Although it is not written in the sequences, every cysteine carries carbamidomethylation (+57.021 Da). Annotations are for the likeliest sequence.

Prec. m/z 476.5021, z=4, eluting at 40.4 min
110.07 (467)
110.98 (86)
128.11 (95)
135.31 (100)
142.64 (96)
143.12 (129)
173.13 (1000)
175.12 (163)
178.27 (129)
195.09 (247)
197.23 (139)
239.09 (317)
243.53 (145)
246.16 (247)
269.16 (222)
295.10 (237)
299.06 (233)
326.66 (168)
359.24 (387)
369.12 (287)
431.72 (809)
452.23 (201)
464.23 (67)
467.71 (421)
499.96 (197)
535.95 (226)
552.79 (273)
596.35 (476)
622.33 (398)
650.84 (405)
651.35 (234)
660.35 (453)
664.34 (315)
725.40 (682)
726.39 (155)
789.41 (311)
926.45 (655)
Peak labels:
175.12  y1 +R
246.16  y2 +A
359.24  y3 +L
660.35  y6 +GPM[+15.9949]
789.41  y7 +E
926.45  y8 +H
726.39  y13^2+
452.23  b5
622.33  b7 +IG
650.84  b13^2+
596.35  y6-CH4SO
725.40  y7-CH4SO
173.13  a2
195.09  int GH
110.07  imm(H)
Possible peptides:
- SLGHGIGLEIHEGPM[+15.9949]LAR: 98%
Theoretical neutral mass: 1901.9782 Da
Mass error: +0.6 ppm
Intensity explained: 56%
Bond coverage: 9 of 17
Precursor neutral mass: 1901.979 Da
Termini: one end was not made by the enzyme
Order taken from the database: S1-G5, I6-G7, L8-I10, P14-M15

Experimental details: Material from Staphylococcus aureus was analysed. Digestion was done with trypsin. For these measurements the instrument was Orbitrap Fusion Lumos.